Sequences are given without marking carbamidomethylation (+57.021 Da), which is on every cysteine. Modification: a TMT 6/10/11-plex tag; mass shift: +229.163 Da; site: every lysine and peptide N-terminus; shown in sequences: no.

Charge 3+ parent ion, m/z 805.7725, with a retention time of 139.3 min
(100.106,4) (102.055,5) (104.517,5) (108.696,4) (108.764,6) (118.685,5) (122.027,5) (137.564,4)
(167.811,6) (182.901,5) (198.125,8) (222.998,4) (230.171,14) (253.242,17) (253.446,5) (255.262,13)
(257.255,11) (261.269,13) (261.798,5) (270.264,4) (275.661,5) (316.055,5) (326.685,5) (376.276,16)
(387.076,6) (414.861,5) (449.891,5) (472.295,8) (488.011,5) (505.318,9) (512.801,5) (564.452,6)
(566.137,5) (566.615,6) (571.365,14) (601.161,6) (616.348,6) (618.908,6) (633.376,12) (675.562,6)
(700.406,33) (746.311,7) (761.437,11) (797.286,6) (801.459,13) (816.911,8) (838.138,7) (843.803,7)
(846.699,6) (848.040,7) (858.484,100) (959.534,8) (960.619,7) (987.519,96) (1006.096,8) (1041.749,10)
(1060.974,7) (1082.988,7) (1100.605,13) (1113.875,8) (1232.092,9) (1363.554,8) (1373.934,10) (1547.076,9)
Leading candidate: ELVETGELESQLPQQEK
Reliability: firm, 99%
Chemical formula: C99[13C]8H177N23[15N]2O37 | Precursor error: +0.4 ppm | Matched intensity: 51% | Bonds covered: 11 of 16 | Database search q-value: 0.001 | Species: Mytilus galloprovincialis | Precursor neutral mass: 2414.296 Da | Order taken from the database: E1-L2, E9-P13
Ion assignments: immonium E (102.055) | intact tag (230.171) | y1 (376.276) | b2 (472.295) | y2 (505.318) | b3 (571.365) | y3-NH3 (616.348) | y3 (633.376) | b4 (700.406) | y4 (761.437) | b5 (801.459) | b6 (858.484) | b7 (987.519) | b8 (1100.605)

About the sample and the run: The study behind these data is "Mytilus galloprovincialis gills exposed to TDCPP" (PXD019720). The sample was sourced from Mytilus galloprovincialis. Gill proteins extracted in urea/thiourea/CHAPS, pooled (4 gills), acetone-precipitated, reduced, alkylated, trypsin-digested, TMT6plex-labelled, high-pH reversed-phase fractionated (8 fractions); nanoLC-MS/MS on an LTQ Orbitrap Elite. Experimental condition: run type: fraction series; material: gills; mixed conditions: control, solvent control (acetone) and TDCPP 10 µg/L at 7 and 28 days; extract: high pH reversed-phase peptide fraction; fraction: fraction 2. The proteins were cleaved with trypsin. MS/MS acquired on LTQ Orbitrap Elite.